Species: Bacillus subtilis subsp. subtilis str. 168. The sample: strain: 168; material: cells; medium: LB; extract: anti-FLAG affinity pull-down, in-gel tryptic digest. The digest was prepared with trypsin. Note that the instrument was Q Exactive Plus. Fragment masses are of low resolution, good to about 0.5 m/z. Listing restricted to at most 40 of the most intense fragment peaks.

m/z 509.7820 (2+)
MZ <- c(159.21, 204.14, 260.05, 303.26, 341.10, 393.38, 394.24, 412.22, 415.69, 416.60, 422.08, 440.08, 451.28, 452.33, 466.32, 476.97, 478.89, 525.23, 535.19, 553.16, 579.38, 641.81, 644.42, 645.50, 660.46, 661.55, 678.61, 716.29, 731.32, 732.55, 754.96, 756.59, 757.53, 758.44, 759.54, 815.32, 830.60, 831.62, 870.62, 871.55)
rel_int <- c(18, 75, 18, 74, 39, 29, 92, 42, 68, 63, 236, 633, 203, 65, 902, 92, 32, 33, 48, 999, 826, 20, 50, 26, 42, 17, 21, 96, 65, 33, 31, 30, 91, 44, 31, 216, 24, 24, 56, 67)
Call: [Gln->pyro-Glu]-QQTVIYVGK [99%]
Mods: cyclisation to pyroglutamate on the N-terminus
Formula: C47H75N11O14
Calculated mass: 1017.5495 Da
Explained intensity: 77%
Cleavages seen: 5 of 8
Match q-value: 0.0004
Measured neutral mass: 1017.549 Da
Residues whose order the peaks leave open: Q1-T3, G8-K9
Assigned peaks: 204.14 = y2, 303.26 = y3, 341.10 = b3, 412.22 = a4, 422.08 = b4-H2O, 440.08 = b4, 466.32 = y4, 525.23 = a5, 535.19 = b5-H2O, 553.16 = b5, 579.38 = y5, 660.46 = y6-H2O, 661.55 = y6-H2O 13C, 716.29 = b6, 815.32 = b7